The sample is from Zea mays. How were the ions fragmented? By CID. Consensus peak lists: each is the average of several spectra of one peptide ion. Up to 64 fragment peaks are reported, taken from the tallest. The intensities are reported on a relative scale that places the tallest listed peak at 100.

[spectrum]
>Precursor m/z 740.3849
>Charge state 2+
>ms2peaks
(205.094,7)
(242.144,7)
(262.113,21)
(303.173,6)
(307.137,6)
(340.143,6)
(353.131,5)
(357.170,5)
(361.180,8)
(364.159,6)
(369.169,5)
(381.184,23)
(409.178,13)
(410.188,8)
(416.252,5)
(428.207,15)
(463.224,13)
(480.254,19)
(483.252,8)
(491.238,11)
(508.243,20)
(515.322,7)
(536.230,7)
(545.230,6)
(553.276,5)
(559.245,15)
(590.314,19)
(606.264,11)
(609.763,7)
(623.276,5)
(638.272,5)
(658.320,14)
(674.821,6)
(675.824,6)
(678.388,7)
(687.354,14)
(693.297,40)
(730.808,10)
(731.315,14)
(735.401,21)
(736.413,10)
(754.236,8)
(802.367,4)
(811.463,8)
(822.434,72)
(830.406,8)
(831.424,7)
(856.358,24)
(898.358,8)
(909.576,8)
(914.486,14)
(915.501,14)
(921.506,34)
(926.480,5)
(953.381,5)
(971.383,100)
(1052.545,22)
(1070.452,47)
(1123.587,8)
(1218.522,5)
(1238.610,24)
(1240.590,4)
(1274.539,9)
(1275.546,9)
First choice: LQDAMVSGYVLQR
Chance of being right: 0.99
PTMs: none; Backbone bonds with an ion: 10 of 12; Order not fixed by the main ion series: L1-Q2, Q12-R13
Assigned peaks: 242.144 b2+; 303.173 y2+; 340.143 b3-NH3+; 357.170 b3+; 410.188 b4-H2O+; 416.252 y3+; 428.207 b4+; 515.322 y4+; 553.276 y10-H2O++; 559.245 b5+; 658.320 b6+; 674.821 y12-H2O++; 678.388 y5+; 735.401 y6+; 736.413 y6+ 13C; 802.367 b8+; 822.434 y7+; 921.506 y8+; 1052.545 y9+; 1123.587 y10+; 1238.610 y11+